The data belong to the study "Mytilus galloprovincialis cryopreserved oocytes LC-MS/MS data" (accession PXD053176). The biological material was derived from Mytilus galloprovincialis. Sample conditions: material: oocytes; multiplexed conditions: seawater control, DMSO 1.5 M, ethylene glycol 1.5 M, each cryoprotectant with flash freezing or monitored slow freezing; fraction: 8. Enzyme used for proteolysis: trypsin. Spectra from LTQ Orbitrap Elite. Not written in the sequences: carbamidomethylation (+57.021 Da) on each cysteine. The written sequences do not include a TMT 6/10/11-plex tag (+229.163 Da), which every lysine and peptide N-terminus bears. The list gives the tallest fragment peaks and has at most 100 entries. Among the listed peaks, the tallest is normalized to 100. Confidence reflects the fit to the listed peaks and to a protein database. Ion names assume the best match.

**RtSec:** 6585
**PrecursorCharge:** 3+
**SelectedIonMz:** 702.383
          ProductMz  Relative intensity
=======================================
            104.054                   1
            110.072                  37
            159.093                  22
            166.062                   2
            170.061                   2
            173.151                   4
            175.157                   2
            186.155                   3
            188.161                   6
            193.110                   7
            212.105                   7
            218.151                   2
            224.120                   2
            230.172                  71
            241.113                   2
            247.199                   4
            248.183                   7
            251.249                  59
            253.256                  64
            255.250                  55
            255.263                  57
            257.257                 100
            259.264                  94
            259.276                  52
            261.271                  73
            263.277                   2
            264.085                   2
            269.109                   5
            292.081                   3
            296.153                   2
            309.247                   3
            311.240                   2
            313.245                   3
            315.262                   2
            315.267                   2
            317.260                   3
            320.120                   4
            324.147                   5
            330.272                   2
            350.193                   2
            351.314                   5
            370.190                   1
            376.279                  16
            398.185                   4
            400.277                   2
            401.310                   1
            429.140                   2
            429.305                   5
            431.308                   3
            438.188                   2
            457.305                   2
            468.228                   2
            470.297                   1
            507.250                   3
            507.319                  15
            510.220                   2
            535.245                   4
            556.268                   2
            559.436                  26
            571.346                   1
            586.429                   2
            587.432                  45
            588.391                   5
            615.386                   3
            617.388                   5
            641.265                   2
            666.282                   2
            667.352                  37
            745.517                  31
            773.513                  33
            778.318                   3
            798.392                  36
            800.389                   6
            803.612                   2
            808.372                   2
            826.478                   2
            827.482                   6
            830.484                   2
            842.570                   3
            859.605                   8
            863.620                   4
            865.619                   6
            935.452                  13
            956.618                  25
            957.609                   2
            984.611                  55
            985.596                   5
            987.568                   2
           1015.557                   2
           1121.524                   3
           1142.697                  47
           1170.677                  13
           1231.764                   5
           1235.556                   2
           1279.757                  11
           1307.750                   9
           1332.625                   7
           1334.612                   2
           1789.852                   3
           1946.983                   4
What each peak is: 376.279 (y1), 507.319 (y2), 667.352 (y3), 798.392 (y4), 935.452 (y5), 468.228 (y5++), 1121.524 (y6), 1332.625 (y8), 587.432 (b1), 773.513 (b2), 984.611 (b4), 1307.750 (b6), 559.436 (a1), 745.517 (a2), 842.570 (a3), 956.618 (a4), 1279.757 (a6), 398.185 (internal WPN), 429.140 (internal HMC), 438.188 (internal NWH), 535.245 (internal PNWH), 666.282 (internal PNWHM), 104.054 (imm M), 110.072 (imm H), 159.093 (imm W), 230.172 (intact tag)
Best candidate: KWPNWHMCMK
ID confidence: 99%
Mods: only the fixed ones
Elemental formula: C88[13C]12H152N21[15N]3O19S3
Theoretical neutral mass: 2104.1141 Da
Bond coverage: 8 of 9
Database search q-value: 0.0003
Protein match: Uncharacterized protein (MGAL_10B015329, A0A8B6FEK6)
Protein's organism: Mytilus galloprovincialis
Measured neutral mass: 2104.127 Da
Order taken from the database: P3-N4